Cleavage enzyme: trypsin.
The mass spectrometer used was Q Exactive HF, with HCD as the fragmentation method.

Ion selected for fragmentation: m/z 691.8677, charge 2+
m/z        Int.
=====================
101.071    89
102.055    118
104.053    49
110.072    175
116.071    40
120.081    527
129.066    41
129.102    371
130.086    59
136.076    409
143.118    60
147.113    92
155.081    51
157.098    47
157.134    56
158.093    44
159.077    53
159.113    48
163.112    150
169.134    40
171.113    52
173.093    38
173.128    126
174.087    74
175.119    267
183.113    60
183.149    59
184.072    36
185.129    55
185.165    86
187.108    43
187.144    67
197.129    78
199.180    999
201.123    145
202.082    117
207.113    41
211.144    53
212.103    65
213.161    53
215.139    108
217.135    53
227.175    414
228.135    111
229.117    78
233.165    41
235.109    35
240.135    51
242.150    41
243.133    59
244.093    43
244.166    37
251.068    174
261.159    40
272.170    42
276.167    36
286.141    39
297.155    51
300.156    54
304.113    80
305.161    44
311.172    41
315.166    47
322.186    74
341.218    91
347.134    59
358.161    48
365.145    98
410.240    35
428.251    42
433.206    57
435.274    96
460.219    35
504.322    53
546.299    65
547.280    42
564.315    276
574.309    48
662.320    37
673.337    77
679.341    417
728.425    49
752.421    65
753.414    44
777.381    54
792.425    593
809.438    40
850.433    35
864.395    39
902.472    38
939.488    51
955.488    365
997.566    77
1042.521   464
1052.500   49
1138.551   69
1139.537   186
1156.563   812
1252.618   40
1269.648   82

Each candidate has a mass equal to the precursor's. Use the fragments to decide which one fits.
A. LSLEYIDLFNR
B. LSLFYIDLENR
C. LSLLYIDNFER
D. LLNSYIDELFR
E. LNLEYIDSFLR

D, LLNSYIDELFR. Matches (b and y ions) = 3 for A, 3 for B, 3 for C, 13 for D and 6 for E.

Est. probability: 99%
Ion assignments: 102.055 -> immonium E; 120.081 -> immonium F; 136.076 -> immonium Y; 158.093 -> y1-17; 174.087 -> int. NS-28; 175.119 -> y1; 184.072 -> int. NS-18; 199.180 -> a2; 201.123 -> int. ID-28; 202.082 -> int. NS; 215.139 -> int. EL-28; 227.175 -> b2; 228.135 -> int. LN; 229.117 -> int. ID; 233.165 -> int. LF-28; 243.133 -> int. EL; 261.159 -> int. LF; 297.155 -> int. LNS-18; 305.161 -> y2-17; 315.166 -> int. LNS; 322.186 -> y2; 341.218 -> b3; 347.134 -> int. NSY-18; 358.161 -> int. IDE; 365.145 -> int. NSY; 410.240 -> b4-18; 428.251 -> b4; 435.274 -> y3; 546.299 -> y4-18; 564.315 -> y4; 662.320 -> y5-17; 679.341 -> y5; 792.425 -> y6; 955.488 -> y7; 1042.521 -> y8; 1138.551 -> y9-18; 1139.537 -> y9-17; 1156.563 -> y9; 1252.618 -> y10-17; 1269.648 -> y10